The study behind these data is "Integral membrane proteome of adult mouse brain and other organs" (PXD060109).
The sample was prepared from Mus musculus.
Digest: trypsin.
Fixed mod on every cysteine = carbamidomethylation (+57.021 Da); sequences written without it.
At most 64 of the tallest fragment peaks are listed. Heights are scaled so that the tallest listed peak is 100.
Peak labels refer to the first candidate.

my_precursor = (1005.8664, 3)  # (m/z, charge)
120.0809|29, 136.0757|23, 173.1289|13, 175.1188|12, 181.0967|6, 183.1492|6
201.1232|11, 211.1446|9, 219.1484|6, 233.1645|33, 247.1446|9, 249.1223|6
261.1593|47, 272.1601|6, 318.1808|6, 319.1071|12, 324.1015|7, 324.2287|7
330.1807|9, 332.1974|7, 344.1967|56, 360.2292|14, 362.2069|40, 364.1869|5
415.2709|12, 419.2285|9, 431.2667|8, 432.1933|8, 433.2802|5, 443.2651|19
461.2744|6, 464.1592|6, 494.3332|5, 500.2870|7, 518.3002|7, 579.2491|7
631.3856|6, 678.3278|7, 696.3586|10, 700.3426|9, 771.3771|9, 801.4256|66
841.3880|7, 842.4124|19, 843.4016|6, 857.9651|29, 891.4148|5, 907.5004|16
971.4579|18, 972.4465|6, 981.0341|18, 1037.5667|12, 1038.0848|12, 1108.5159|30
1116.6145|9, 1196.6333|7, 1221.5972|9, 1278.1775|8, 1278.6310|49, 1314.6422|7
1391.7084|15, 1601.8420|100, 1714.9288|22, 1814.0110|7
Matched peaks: 175.1188: y1 +R | 700.3426: y5 | 771.3771: y6 +A | 842.4124: y7 +A | 971.4579: y8 +E | 1108.5159: y9 +H | 1221.5972: y10 +L | 1278.6310: y11 +G | 1391.7084: y12 +L | 696.3586: y12++ | 1601.8420: y14 +PL | 801.4256: y14++ | 1714.9288: y15 +L | 857.9651: y15++ | 1814.0110: y16 +V | 907.5004: y16++ | 981.0341: y17++ +F | 1037.5667: y18++ +L | 1116.6145: y20++ +SA | 1196.6333: y21++ +C | 261.1593: b2 +LF | 362.2069: b3 +T | 461.2744: b4 +V | 344.1967: b3-H2O | 443.2651: b4-H2O | 233.1645: a2 | 433.2802: a4 | 173.1289: internal TV-CO | 183.1492: internal LP-CO | 201.1232: internal TV | 211.1446: internal LP | 219.1484: internal FV-CO | 247.1446: internal FV | 249.1223: internal FT | 272.1601: internal SAL | 319.1071: internal CSA | 324.1015: internal YC | 324.2287: internal LPL | 332.1974: internal ALF | 360.2292: internal LFV | 364.1869: internal TVY | 419.2285: internal SALF | 431.2667: internal ALFV | 432.1933: internal CSAL | 494.3332: internal PLLGL | 120.0809: immonium F | 136.0757: immonium Y
Putative peptide: LFTVYCSALFVLPLLGLHEAASFYQR
Reliability: 0.99
Mods: only the fixed ones
Chemical formula: C144H215N33O36S
Backbone bonds with an ion: 19 of 25
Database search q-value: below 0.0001
Source protein: Transmembrane protein 33 (Tmem33, Q9CR67)
Position in protein: 32-57
Protein's organism: Mus musculus